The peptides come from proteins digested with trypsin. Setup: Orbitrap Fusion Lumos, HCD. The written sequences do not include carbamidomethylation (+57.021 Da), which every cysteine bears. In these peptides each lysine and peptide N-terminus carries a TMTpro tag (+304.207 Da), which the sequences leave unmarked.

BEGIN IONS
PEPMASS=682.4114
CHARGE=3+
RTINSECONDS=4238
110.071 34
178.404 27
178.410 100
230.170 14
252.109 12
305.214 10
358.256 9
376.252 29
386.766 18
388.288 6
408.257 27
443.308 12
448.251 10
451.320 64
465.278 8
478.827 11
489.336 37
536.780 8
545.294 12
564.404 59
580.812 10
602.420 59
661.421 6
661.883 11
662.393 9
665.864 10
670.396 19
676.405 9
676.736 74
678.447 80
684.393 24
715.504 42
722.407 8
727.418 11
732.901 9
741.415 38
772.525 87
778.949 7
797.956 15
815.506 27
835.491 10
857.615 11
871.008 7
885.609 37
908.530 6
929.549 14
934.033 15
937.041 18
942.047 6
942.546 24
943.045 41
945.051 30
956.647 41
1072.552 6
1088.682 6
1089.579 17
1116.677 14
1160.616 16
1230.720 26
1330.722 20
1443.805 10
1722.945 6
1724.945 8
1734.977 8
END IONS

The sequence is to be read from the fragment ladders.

A precursor at m/z 682.4114 with charge 3+ means a neutral mass of 2044.212 Da.

y series, read from the C-terminus, starting from water plus a proton (19.018):
y1 451.320: +432.302 = K(+304.21)
y2 564.404: +113.084 = L/I
y3 678.447: +114.043 = N
y4 815.506: +137.059 = H
y5 929.549: +114.043 = N
y6 1089.579: +160.030 = C(+57.02)
y7 1160.616: +71.037 = A
y9 1330.722: +170.106 = a gap (could be A + V, or G + L/I, in either order)
y10 1443.805: +113.083 = L/I
Intact peptide (MH+) less the final y ion: 601.41 = an unassigned stretch

From a start of one proton (1.007), the b ions read from the N-terminal end:
b1 376.252: +375.245 = A with the terminal +304.21
b2 489.336: +113.084 = L/I
b3 602.420: +113.084 = L/I
b4 715.504: +113.084 = L/I
b5 772.525: +57.021 = G
b6 885.609: +113.084 = L/I
b7 956.647: +71.038 = A
b8 1116.677: +160.030 = C(+57.02)
b9 1230.720: +114.043 = N

The peptide ALLLGLACNHNLK is the match, with a theoretical mass of 2044.211 Da. Telling L from I takes more than these masses.

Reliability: 0.99
Identified fragments: 451.320 y(1)+ | 564.404 y(2)+ | 678.447 y(3)+ | 815.506 y(4)+ | 408.257 y(4)++ | 929.549 y(5)+ | 465.278 y(5)++ | 1089.579 y(6)+ | 545.294 y(6)++ | 1160.616 y(7)+ | 580.812 y(7)++ | 1330.722 y(9)+ | 665.864 y(9)++ | 1443.805 y(10)+ | 722.407 y(10)++ | 778.949 y(11)++ | 835.491 y(12)++ | 376.252 b(1)+ | 489.336 b(2)+ | 602.420 b(3)+ | 715.504 b(4)+ | 772.525 b(5)+ | 885.609 b(6)+ | 956.647 b(7)+ | 1116.677 b(8)+ | 1230.720 b(9)+ | 684.393 b(10)++ | 741.415 b(11)++ | 797.956 b(12)++ | 661.421 y(3)-NH3+ | 1072.552 y(6)-NH3+ | 536.780 y(6)-NH3++ | 732.901 b(11)-NH3++ | 857.615 a(6)+ | 1088.682 a(8)+ | 676.405 precursor-H2O+++ | 676.736 precursor-NH3+++ | 252.109 int NH | 110.071 immonium H | 305.214 intact tag